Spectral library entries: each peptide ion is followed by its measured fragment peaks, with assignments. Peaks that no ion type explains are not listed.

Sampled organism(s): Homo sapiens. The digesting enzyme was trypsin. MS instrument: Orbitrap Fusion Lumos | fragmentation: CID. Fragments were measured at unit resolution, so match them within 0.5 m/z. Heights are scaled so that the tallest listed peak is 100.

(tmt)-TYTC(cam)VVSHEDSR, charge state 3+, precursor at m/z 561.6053
BEGIN PEAKS
{262.15, 23%} <y2>
{506.14, 4%} <y4>
{595.29, 2%} <b3>
{643.20, 5%} <y5>
{644.25, 2%} <y5 13C>
{711.70, 100%} <b10++>
{730.24, 12%} <y6>
{731.27, 7%} <y6 13C>
{755.31, 7%} <b4>
{756.40, 3%} <b4 13C>
{829.29, 4%} <y7>
{830.29, 3%} <y7 13C>
{854.40, 6%} <b5>
{953.51, 3%} <b6>
{954.48, 2%} <b6 13C>
END PEAKS
Reliability: 99%

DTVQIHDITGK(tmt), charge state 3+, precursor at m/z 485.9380
BEGIN PEAKS
{217.09, 10%} <b2>
{267.75, 47%} <y3++>
{298.08, 18%} <b3-H2O>
{316.09, 5%} <b3>
{376.29, 20%} <y1>
{377.20, 4%} <y1 13C>
{405.19, 5%} <b7++>
{414.16, 30%} <y9+++>
{433.27, 94%} <y2>
{434.28, 22%} <y2 13C>
{444.16, 10%} <b4>
{445.13, 3%} <b4 13C>
{447.95, 86%} <y10+++>
{450.60, 27%} <y6++>
{461.75, 29%} <b8++>
{480.03, 17%} <precursor-H2O+++>
{503.21, 20%} <b9-H2O++>
{506.66, 16%} <y7++>
{512.59, 72%} <b9++>
{534.25, 56%} <y3>
{540.99, 7%} <b10++>
{557.21, 3%} <b5>
{571.14, 79%} <y8++>
{620.70, 100%} <y9++>
{809.27, 8%} <b7>
{810.45, 3%} <b7 13C>
{904.47, 3%} <b8-H2O>
{922.46, 11%} <b8>
END PEAKS
Reliability: 99%